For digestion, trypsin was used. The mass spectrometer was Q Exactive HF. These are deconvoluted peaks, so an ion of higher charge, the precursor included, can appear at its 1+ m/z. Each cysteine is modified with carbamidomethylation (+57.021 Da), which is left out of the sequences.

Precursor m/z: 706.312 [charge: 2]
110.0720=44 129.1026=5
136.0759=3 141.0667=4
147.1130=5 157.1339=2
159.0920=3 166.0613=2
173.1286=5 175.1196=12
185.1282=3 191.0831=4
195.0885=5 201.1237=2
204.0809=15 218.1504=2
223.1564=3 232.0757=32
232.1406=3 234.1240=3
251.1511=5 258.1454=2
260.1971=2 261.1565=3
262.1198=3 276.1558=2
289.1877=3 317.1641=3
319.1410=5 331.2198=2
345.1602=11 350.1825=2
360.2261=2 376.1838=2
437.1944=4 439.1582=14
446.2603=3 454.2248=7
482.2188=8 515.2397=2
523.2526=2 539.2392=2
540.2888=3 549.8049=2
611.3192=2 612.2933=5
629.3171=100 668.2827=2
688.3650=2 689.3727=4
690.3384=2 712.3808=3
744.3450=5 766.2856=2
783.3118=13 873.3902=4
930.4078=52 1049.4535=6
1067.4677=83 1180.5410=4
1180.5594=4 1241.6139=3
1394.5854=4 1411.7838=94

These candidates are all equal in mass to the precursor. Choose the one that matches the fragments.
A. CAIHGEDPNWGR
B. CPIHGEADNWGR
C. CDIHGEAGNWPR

A = CAIHGEDPNWGR. Matches (b and y ions) = 14 for A, 2 for B and 3 for C.

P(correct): 99%
Matched peaks: {"175.1196": "y1 +R", "232.1406": "y2 +G", "629.3171": "y5 +PNW", "744.3450": "y6 +D", "873.3902": "y7 +E", "437.1944": "y7^2", "930.4078": "y8 +G", "1067.4677": "y9 +H", "232.0757": "b2 +CA", "345.1602": "b3 +I", "482.2188": "b4 +H", "539.2392": "b5 +G", "668.2827": "b6 +E", "783.3118": "b7 +D", "515.2397": "y4-17", "612.2933": "y5-17", "1049.4535": "y9-18", "204.0809": "a2", "317.1641": "a3", "454.2248": "a4", "157.1339": "int(AI-28)", "185.1282": "int(AI)", "195.0885": "int(HG)", "223.1564": "int(IH-28)", "251.1511": "int(IH)", "439.1582": "int(HGED)", "110.0720": "immonium H", "159.0920": "immonium W"}